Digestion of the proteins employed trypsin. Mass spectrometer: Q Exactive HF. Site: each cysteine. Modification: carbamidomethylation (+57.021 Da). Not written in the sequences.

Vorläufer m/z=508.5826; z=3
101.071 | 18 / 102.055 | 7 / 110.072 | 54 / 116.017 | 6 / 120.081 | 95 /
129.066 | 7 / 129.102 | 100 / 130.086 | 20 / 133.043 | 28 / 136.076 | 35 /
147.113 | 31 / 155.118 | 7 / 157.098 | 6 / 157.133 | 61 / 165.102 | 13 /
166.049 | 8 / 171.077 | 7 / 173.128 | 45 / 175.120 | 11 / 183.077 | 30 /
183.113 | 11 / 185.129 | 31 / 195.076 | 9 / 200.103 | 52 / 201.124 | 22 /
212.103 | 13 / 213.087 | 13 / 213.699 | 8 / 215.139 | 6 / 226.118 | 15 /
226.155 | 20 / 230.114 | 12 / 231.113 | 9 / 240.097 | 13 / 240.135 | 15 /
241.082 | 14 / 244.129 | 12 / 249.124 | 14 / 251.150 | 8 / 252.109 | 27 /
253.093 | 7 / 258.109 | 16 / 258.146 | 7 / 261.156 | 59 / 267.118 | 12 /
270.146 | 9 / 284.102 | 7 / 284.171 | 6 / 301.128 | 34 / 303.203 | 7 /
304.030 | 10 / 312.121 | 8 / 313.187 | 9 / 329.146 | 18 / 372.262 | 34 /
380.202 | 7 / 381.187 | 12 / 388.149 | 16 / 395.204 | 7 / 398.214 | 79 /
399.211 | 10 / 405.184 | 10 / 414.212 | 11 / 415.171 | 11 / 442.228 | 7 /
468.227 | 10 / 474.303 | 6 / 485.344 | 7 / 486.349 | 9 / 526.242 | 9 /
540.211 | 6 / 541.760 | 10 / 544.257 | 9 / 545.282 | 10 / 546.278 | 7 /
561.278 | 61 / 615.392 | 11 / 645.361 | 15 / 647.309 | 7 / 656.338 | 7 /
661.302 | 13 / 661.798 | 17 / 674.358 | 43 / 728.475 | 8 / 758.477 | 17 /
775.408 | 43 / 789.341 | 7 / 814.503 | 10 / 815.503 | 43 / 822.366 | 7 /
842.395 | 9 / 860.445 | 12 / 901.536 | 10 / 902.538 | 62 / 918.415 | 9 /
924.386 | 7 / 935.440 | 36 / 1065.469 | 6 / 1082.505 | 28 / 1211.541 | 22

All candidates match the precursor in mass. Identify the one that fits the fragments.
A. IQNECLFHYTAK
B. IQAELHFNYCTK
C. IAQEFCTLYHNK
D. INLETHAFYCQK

Which one? C, IAQEFCTLYHNK. Matched b and y ion counts: 1 for A, 6 for B, 14 for C and 2 for D.

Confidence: 99%
Matched peaks:
101.07 Q immonium
102.06 E immonium
110.07 H immonium
120.08 F immonium
129.10 y1-H2O
130.09 y1-NH3
133.04 C(cam) immonium
136.08 Y immonium
147.11 y1
157.13 a2
185.13 b2
200.10 int AQ
215.14 int TL
230.11 int QE-CO
240.10 int QE-H2O
244.13 y2-NH3
252.11 int HN
258.11 int QE
261.16 y2
301.13 int YH
313.19 b3
329.15 int AQE
380.20 y3-H2O
381.19 y3-NH3
398.21 y3
414.21 int LYH
415.17 int YHN
442.23 b4
468.23 y7 2+
541.76 y8 2+
544.26 y4-NH3
561.28 y4
661.30 y10-H2O 2+
661.80 y10-NH3 2+
674.36 y5
775.41 y6
918.42 y7-NH3
935.44 y7
1065.47 y8-NH3
1082.51 y8
1211.54 y9